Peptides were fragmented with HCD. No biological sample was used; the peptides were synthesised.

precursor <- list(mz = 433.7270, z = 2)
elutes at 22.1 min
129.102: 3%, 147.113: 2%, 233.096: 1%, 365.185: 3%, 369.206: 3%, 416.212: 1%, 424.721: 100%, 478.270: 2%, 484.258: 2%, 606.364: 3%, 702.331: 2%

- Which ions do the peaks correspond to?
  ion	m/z
y1-18	129.10
y1	147.11
a2	233.10
y3	365.19
y6(2+)	369.21
precursor-18(2+)	424.72
y4	478.27
b4-18	484.26
y5	606.36
b6-18	702.33

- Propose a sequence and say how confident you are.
  EMKISMK [0.99]